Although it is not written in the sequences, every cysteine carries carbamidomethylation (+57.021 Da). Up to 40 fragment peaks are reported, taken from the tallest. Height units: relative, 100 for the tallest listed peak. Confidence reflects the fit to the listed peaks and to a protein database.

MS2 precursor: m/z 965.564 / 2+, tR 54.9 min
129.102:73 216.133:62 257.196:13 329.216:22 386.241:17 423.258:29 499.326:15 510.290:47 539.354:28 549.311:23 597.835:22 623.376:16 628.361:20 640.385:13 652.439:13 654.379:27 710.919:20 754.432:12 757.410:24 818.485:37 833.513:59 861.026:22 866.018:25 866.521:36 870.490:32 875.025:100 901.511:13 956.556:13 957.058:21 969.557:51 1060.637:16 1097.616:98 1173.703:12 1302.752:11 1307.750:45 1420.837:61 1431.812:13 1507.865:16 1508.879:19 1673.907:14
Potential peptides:
1. KKELEEIVQPIISKLY - confident
Modified residues: none
Molecular formula: C90H152N20O26
Monoisotopic mass: 1929.1187 Da
Explained intensity: 91%
Backbone bonds with an ion: 15 of 15
Source protein: Endoplasmic reticulum chaperone BiP (HSPA5, P11021)
Protein positions: 620-635
Measured neutral mass: 1929.113 Da
Labelled peaks: 216.133 internal SK, 257.196 b2, 329.216 internal ISK, 386.241 b3, 423.258 y3, 499.326 b4, 510.290 y4, 539.354 internal PIISK, 549.311 b9++, 597.835 b10++, 623.376 y5, 628.361 b5, 652.439 internal PIISKL, 654.379 b11++, 710.919 b12++, 754.432 b13++, 757.410 b6, 818.485 b14++, 833.513 y7, 866.018 b15-H2O++, 866.521 b15-NH3++, 870.490 b7, 875.025 b15++, 901.511 y15++, 956.556 precursor-H2O++, 957.058 precursor-NH3++, 969.557 b8, 1060.637 y9, 1097.616 b9, 1173.703 y10, 1302.752 y11, 1307.750 b11, 1420.837 b12, 1431.812 y12, 1507.865 b13, 1508.879 b13 M+1, 1673.907 y14

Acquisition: Source species: Homo sapiens. Ion dissociation was performed by HCD.